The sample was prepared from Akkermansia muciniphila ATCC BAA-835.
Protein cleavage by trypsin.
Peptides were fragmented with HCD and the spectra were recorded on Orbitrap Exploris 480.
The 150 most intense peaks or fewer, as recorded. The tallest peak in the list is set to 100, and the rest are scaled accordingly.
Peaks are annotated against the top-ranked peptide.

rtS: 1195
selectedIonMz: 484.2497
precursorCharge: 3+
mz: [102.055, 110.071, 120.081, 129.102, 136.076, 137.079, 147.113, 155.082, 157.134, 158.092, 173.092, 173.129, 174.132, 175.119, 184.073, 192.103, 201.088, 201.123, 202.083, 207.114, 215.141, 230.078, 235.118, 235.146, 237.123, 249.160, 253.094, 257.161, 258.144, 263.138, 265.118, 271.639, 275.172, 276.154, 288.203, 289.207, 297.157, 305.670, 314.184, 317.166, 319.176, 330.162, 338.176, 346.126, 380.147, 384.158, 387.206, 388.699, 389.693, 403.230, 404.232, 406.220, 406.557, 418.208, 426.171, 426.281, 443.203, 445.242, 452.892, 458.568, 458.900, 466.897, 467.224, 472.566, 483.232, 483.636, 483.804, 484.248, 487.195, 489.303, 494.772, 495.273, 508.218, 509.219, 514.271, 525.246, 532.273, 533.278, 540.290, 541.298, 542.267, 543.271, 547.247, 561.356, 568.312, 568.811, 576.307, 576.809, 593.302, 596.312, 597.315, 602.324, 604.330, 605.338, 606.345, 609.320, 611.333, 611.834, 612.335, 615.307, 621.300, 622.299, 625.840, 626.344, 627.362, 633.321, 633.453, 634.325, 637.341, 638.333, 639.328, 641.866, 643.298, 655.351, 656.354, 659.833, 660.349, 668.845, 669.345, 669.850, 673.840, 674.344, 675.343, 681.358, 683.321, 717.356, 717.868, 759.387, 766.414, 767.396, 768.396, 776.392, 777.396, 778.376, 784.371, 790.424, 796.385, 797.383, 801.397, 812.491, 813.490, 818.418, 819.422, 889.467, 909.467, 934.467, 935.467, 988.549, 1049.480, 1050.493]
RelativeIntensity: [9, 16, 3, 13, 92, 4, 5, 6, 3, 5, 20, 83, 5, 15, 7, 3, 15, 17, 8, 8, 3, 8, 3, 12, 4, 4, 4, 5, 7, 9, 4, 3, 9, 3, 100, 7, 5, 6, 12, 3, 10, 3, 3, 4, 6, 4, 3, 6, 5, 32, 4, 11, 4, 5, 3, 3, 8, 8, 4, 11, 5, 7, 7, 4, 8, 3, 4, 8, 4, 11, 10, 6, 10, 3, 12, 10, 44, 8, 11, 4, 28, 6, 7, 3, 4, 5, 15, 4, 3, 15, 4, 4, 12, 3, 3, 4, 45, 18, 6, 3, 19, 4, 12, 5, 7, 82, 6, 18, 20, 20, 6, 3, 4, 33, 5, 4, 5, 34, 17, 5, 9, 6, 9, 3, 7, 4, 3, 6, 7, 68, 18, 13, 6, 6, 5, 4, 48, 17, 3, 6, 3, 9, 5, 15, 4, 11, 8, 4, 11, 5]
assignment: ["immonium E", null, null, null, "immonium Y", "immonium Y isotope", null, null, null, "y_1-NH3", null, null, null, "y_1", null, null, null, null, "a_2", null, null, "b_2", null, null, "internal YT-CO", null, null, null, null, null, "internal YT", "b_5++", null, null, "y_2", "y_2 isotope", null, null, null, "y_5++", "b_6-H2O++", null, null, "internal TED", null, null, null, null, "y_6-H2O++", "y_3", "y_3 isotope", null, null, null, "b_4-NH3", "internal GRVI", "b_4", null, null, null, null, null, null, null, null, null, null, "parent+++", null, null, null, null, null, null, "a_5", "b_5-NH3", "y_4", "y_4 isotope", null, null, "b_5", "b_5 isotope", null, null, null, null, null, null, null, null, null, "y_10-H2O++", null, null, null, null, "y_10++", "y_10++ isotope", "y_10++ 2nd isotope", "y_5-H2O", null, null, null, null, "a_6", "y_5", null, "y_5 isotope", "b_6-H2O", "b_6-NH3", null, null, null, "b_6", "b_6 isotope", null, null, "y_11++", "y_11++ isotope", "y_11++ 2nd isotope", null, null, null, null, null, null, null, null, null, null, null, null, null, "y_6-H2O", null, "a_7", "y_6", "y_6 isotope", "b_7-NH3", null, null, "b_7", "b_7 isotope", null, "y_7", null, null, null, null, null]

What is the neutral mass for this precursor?
Neutral mass = 3 × (m/z − 1.00728) = 1449.727 Da.

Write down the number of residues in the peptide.
The peptide is 12 residues long.

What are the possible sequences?
- NDGRVIYTEDLR - 99%
Likely also present: AEVYVLTKEEGGR (3+, m/z 484.25): 201.09 is b_2, 418.21 is y_4, 547.25 is y_5, 675.34 is y_6, 776.39 is y_7, 988.55 is y_9